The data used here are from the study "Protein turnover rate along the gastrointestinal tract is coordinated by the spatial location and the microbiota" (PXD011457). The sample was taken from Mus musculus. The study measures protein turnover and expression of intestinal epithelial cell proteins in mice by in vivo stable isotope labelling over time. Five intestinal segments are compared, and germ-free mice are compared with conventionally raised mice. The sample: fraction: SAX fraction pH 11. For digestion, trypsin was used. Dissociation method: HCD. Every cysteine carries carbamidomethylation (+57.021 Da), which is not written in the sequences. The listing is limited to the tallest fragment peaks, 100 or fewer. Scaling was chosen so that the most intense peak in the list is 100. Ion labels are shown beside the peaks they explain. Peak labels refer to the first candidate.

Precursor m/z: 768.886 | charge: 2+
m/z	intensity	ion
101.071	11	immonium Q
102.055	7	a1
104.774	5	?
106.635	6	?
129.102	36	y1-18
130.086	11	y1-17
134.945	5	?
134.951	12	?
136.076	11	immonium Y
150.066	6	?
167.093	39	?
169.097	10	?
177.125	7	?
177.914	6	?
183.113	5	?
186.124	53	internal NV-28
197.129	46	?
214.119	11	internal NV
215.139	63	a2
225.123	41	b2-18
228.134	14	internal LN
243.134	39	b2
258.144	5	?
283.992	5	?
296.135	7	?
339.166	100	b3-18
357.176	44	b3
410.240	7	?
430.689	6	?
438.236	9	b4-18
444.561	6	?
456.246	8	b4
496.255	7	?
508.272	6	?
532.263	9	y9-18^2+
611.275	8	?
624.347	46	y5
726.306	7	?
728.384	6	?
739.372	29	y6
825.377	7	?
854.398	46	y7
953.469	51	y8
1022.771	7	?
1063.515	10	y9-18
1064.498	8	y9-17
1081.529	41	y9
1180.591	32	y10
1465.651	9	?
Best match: ELNVQVDDSYARK - confident
Modified residues: none | Molecular formula: C65H105N19O24 | Intensity explained: 75% | Bonds covered: 7 of 12 | Protein match: 1-phosphatidylinositol 4,5-bisphosphate phosphodiesterase delta-1 (Plcd1, Q8R3B1) | Neutral mass: 1535.757 Da